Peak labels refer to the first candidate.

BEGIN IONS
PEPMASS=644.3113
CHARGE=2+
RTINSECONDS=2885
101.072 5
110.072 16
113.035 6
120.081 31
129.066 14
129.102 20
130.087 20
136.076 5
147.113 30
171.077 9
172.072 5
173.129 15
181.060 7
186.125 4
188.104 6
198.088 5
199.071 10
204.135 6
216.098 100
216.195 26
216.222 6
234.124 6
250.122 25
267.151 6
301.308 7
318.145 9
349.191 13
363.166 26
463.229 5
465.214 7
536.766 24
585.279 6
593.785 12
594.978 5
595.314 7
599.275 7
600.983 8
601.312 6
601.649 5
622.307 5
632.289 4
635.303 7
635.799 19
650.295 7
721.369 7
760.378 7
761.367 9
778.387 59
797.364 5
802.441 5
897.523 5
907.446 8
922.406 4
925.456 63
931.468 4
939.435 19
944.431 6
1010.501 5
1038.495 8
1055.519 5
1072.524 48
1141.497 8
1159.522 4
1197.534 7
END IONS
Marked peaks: y1 +K = 147.11; y2 +C = 250.12; y3 +V = 349.19; y6 +TRD = 721.37; y7 +G = 778.39; y8 +F = 925.46; y8^2+ = 463.23; y9 +F = 1072.52; y9^2+ = 536.77; y10^2+ +N = 593.79; b2 +TN = 216.10; b3 +F = 363.17; b8 = 939.44; b9 +V = 1038.50; y1-18 = 129.10; y1-17 = 130.09; y7-18 = 760.38; y7-17 = 761.37; y8-18 = 907.45; y10-17^2+ = 585.28; b2-18 = 198.09; b2-17 = 199.07; b6-18 = 650.30; b8-17 = 922.41; a2 = 188.10; a9 = 1010.50; precursor-18^2+ = 635.30; precursor-17^2+ = 635.80; immonium F = 120.08
Top hit: TNFFGTRDVCK, probability 0.99
PTMs: none; Chemical formula: C56H86N16O17S; Calculated monoisotopic mass: 1286.6078 Da; Precursor error: +0.2 ppm; Order taken from the database: T6-D8

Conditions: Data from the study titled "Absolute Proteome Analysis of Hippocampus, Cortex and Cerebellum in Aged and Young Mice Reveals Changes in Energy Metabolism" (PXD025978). Species: Mus musculus. Protein cleavage by trypsin. Spectra were acquired by HCD fragmentation; the instrument was Q Exactive HF.